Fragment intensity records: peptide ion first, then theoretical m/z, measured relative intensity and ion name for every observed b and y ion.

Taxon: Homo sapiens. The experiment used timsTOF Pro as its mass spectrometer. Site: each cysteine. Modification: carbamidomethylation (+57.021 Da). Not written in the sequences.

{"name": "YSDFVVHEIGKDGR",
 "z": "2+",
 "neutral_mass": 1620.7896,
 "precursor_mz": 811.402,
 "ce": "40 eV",
 "moz": [232.140, 347.167, 366.130, 475.262, 513.198, 532.284, 612.266, 645.368, 711.335, 774.410, 848.394, 911.469, 977.436, 1010.538, 1109.606, 1256.675],
 "rel": [731, 667, 692, 461, 641, 1000, 295, 346, 705, 128, 269, 667, 474, 782, 603, 333],
 "ion": ["y(2)", "y(3)", "b(3)", "y(4)", "b(4)", "y(5)", "b(5)", "y(6)", "b(6)", "y(7)", "b(7)", "y(8)", "b(8)", "y(9)", "y(10)", "y(11)"]}

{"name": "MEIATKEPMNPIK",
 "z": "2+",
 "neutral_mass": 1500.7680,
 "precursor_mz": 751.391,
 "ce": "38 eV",
 "moz": [260.197, 261.090, 357.250, 374.174, 445.212, 471.293, 546.259, 602.333, 674.354, 699.386, 803.397, 828.428, 900.450, 956.523, 1031.490, 1057.571, 1128.608, 1145.533, 1241.692, 1370.735],
 "rel": [198, 1000, 139, 383, 297, 277, 201, 149, 346, 214, 409, 294, 76, 155, 36, 172, 208, 116, 109, 102],
 "ion": ["y(2)", "b(2)", "y(3)", "b(3)", "b(4)", "y(4)", "b(5)", "y(5)", "b(6)", "y(6)", "b(7)", "y(7)", "b(8)", "y(8)", "b(9)", "y(9)", "y(10)", "b(10)", "y(11)", "y(12)"]}

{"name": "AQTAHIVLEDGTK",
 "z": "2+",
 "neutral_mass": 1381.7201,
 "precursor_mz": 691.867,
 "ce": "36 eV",
 "moz": [301.151, 372.188, 420.209, 509.247, 622.331, 662.336, 721.399, 761.404, 834.483, 874.488, 1011.547, 1082.584, 1135.574],
 "rel": [791, 849, 1000, 279, 395, 570, 326, 116, 640, 116, 558, 291, 360],
 "ion": ["b(3)", "b(4)", "y(4)", "b(5)", "b(6)", "y(6)", "b(7)", "y(7)", "b(8)", "y(8)", "y(9)", "y(10)", "b(11)"]}

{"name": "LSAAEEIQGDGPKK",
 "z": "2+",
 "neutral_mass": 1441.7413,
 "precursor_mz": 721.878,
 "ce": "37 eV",
 "moz": [272.160, 343.198, 372.261, 429.282, 472.240, 544.309, 601.283, 601.330, 729.389, 842.473, 899.447, 971.516, 1100.558, 1171.595, 1242.632, 1296.643, 1329.664],
 "rel": [1000, 363, 583, 439, 231, 253, 286, 1000, 593, 450, 330, 308, 132, 297, 286, 275, 242],
 "ion": ["b(3)", "b(4)", "y(3)", "y(4)", "b(5)", "y(5)", "b(6)", "y(6)", "y(7)", "y(8)", "b(9)", "y(9)", "y(10)", "y(11)", "y(12)", "b(13)", "y(13)"]}

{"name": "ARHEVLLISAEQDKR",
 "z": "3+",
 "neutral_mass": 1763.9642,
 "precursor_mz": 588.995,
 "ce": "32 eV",
 "moz": [247.627, 297.161, 303.214, 338.175, 353.703, 365.204, 373.693, 410.245, 417.209, 418.241, 466.787, 473.751, 494.247, 510.303, 546.299, 593.315, 675.342, 706.399, 731.886, 746.379, 819.484, 833.411, 932.568, 946.495, 1019.600, 1059.579, 1090.637],
 "rel": [285, 906, 349, 489, 349, 336, 375, 294, 221, 170, 217, 519, 481, 234, 362, 779, 238, 1000, 162, 430, 898, 983, 55, 383, 47, 192, 221],
 "ion": ["b(4)^2", "b(5)^2", "y(2)", "y(5)^2", "b(6)^2", "b(3)", "y(6)^2", "b(7)^2", "y(7)^2", "y(3)", "b(8)^2", "y(8)^2", "b(4)", "b(9)^2", "y(4)", "b(5)", "y(5)", "b(6)", "b(13)^2", "y(6)", "b(7)", "y(7)", "b(8)", "y(8)", "b(9)", "y(9)", "b(10)"]}

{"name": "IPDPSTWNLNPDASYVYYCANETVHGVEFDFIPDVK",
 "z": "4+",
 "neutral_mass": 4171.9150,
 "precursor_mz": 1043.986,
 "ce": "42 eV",
 "moz": [246.181, 458.261, 490.758, 510.256, 555.279, 611.304, 718.413, 751.388, 797.383, 866.433, 911.426, 958.973, 980.509, 1024.510, 1038.988, 1120.520, 1138.553, 1202.052, 1251.586, 1265.641, 1469.666],
 "rel": [252, 1000, 280, 121, 486, 364, 327, 570, 570, 121, 112, 495, 524, 224, 645, 224, 720, 430, 813, 234, 795],
 "ion": ["y(2)", "y(4)", "y(8)^2", "b(5)", "y(9)^2", "b(6)", "y(6)", "y(13)^2", "b(7)", "y(15)^2", "b(8)", "y(17)^2", "y(8)", "b(9)", "y(18)^2", "y(19)^2", "b(10)", "y(20)^2", "y(21)^2", "y(11)", "y(25)^2"]}

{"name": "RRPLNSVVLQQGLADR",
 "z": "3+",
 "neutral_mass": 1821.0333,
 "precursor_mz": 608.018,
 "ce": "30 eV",
 "moz": [262.177, 290.146, 319.198, 330.177, 362.714, 412.248, 461.783, 474.267, 500.283, 518.325, 531.289, 582.354, 637.389, 646.383, 659.347, 674.894, 731.436, 766.955, 787.406, 823.490, 824.468, 900.490, 922.558, 999.558, 1098.627],
 "rel": [120, 482, 398, 133, 699, 639, 711, 446, 699, 1000, 289, 470, 145, 518, 759, 277, 145, 470, 916, 277, 904, 675, 434, 253, 120],
 "ion": ["b(4)^2", "y(2)", "b(5)^2", "y(6)^2", "b(6)^2", "b(7)^2", "b(8)^2", "y(4)", "y(9)^2", "b(9)^2", "y(5)", "b(10)^2", "b(5)", "b(11)^2", "y(6)", "b(12)^2", "b(13)^2", "b(14)^2", "y(7)", "b(7)", "b(15)^2", "y(8)", "b(8)", "y(9)", "y(10)"]}

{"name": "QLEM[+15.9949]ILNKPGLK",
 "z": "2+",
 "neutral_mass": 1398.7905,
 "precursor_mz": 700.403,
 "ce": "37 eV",
 "moz": [260.197, 317.218, 371.193, 414.271, 518.228, 542.366, 631.312, 656.409, 744.396, 769.493, 882.577, 1029.613, 1158.655],
 "rel": [235, 200, 583, 1000, 104, 739, 835, 600, 391, 487, 339, 200, 330],
 "ion": ["y(2)", "y(3)", "b(3)", "y(4)", "b(4)", "y(5)", "b(5)", "y(6)", "b(6)", "y(7)", "y(8)", "y(9)", "y(10)"]}

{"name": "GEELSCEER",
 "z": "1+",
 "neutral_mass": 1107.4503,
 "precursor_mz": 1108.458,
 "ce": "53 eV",
 "moz": [304.162, 316.114, 429.198, 516.230, 593.235, 676.261, 680.267, 793.351, 805.303, 922.393, 934.346],
 "rel": [849, 891, 891, 863, 479, 479, 301, 384, 658, 849, 1000],
 "ion": ["y(2)", "b(3)", "b(4)", "b(5)", "y(4)", "b(6)", "y(5)", "y(6)", "b(7)", "y(7)", "b(8)"]}

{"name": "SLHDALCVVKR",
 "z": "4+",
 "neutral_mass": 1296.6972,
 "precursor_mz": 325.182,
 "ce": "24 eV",
 "moz": [303.214, 331.194, 338.182, 402.282, 501.351, 661.381, 960.530],
 "rel": [533, 500, 500, 1000, 650, 883, 350],
 "ion": ["y(2)", "y(5)^2", "b(3)", "y(3)", "y(4)", "y(5)", "y(8)"]}

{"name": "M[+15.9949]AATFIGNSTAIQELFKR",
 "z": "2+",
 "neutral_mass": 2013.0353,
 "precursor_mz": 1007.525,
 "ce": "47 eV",
 "moz": [219.080, 290.117, 303.214, 391.165, 450.282, 538.233, 563.366, 651.317, 692.409, 708.339, 820.468, 822.381, 909.413, 933.552, 1004.589, 1081.498, 1105.636, 1192.668, 1194.582, 1306.711, 1322.641, 1363.733, 1476.817],
 "rel": [265, 182, 1000, 348, 849, 553, 439, 417, 242, 417, 394, 447, 114, 447, 250, 76, 568, 197, 76, 311, 174, 273, 242],
 "ion": ["b(2)", "b(3)", "y(2)", "b(4)", "y(3)", "b(5)", "y(4)", "b(6)", "y(5)", "b(7)", "y(6)", "b(8)", "b(9)", "y(7)", "y(8)", "b(11)", "y(9)", "y(10)", "b(12)", "y(11)", "b(13)", "y(12)", "y(13)"]}